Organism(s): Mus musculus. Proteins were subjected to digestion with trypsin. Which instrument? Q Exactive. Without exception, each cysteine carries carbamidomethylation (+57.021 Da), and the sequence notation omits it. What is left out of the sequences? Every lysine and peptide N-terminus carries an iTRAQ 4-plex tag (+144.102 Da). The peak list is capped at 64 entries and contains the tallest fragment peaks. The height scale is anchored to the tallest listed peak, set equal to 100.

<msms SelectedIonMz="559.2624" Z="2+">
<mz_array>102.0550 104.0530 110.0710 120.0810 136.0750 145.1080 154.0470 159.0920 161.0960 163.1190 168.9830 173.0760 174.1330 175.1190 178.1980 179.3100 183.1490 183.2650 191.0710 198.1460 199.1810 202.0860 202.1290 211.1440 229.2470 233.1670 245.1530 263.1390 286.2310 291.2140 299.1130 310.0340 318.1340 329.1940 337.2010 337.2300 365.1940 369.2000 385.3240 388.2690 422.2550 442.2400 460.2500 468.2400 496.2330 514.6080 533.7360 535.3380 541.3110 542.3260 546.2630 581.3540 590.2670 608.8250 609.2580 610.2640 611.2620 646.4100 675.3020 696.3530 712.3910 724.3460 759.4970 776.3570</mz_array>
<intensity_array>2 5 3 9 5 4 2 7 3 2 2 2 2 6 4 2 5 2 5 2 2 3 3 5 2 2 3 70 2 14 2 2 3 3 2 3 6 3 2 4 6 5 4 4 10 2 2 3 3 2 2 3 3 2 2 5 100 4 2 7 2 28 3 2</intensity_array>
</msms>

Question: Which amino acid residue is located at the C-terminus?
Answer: F, that is, phenylalanine.

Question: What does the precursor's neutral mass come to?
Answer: 1116.510 Da; that is (m/z − 1.00728) times 2.

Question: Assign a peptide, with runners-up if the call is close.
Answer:
* GYMDLMPF (confidence 0.95)

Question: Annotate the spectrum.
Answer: y(2) 263.1390; b(1) 202.1290; b(2) 365.1940; b(3) 496.2330; b(4) 611.2620; b(5) 724.3460; a(1) 174.1330; a(2) 337.2010; a(3) 468.2400; a(5) 696.3530; immonium M 104.0530; immonium F 120.0810; immonium Y 136.0750; cleaved tag 145.1080

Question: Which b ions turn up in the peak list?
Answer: b1, b2, b3, b4 and b5.